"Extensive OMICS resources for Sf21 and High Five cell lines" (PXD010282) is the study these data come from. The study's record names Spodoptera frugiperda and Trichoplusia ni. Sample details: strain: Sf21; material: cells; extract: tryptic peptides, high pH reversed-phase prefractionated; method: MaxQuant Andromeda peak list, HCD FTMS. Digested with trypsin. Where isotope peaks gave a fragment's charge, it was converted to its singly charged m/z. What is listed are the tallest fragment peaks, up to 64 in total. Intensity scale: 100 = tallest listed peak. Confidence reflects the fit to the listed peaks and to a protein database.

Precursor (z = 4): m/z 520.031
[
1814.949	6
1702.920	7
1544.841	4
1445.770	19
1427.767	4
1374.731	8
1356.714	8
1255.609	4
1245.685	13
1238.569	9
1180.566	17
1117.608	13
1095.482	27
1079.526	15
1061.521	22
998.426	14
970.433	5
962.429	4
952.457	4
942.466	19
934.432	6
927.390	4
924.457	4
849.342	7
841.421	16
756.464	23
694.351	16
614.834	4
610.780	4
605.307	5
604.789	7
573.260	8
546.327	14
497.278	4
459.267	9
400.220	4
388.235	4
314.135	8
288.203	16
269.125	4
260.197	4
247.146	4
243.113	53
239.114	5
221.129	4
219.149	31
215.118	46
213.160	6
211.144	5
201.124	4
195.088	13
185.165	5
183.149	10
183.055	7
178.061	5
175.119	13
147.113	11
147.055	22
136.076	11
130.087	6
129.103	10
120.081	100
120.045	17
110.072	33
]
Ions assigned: 147.113 [y1], 260.197 [y2], 546.327 [y5], 756.464 [y7], 1374.731 [y13], 1445.770 [y14], 1544.841 [y15], 1702.920 [y17], 247.146 [b2], 927.390 [b9], 998.426 [b10], 1095.482 [b11], 129.103 [y1-H2O], 130.087 [y1-NH3], 1356.714 [y13-H2O], 1427.767 [y14-H2O], 219.149 [a2], 970.433 [a10], 400.220 [int(ISAQ)], 120.081 [imm. F]
Possible identities:
- FVQGTVAEGAPIIPISAQLK, carrying a calcium ion in place of two protons (+37.947 Da) at an undetermined site (fairly high)